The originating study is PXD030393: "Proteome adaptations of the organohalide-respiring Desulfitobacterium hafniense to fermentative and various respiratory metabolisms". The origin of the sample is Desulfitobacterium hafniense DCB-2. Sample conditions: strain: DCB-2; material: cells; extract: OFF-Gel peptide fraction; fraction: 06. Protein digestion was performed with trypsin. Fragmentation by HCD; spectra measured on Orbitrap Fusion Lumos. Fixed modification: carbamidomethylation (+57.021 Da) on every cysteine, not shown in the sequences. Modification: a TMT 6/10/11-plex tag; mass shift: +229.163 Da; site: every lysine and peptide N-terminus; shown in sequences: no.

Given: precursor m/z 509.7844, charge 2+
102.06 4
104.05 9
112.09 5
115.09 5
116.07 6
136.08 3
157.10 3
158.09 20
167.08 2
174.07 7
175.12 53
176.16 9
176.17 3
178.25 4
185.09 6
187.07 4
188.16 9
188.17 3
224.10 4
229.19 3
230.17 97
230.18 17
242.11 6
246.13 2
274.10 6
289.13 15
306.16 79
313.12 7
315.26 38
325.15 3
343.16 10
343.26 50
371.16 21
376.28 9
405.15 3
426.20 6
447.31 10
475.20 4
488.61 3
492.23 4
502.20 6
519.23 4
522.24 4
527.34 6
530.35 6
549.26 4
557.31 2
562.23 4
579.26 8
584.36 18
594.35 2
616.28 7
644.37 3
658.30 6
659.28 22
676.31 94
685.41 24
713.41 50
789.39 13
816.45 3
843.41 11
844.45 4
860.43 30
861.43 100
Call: LPSGEMR [very strong]
Molecular formula: C40[13C]4H76N11[15N]O13S | Calculated mass: 1017.5480 Da | Precursor error: +6.1 ppm | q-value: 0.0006 | Precursor neutral mass: 1017.554 Da | Residues whose order the peaks leave open: none
Fragment ions:
| m/z | ion |
|---|---|
| 175.12 | y1 |
| 306.16 | y2 |
| 492.23 | y4 |
| 579.26 | y5 |
| 676.31 | y6 |
| 343.26 | b1 |
| 527.34 | b3 |
| 584.36 | b4 |
| 713.41 | b5 |
| 844.45 | b6 |
| 158.09 | y1-NH3 |
| 289.13 | y2-NH3 |
| 475.20 | y4-NH3 |
| 562.23 | y5-NH3 |
| 658.30 | y6-H2O |
| 659.28 | y6-NH3 |
| 315.26 | a1 |
| 685.41 | a5 |
| 816.45 | a6 |
| 157.10 | PS-CO internal |
| 167.08 | PS-H2O internal |
| 185.09 | PS internal |
| 187.07 | GE internal |
| 224.10 | PSG-H2O internal |
| 242.11 | PSG internal |
| 274.10 | SGE internal |
| 371.16 | PSGE internal |
| 405.15 | SGEM internal |
| 502.20 | PSGEM internal |
| 102.06 | E immonium |
| 104.05 | M immonium |
| 112.09 | R-NH3 immonium |
| 230.17 | tag ion |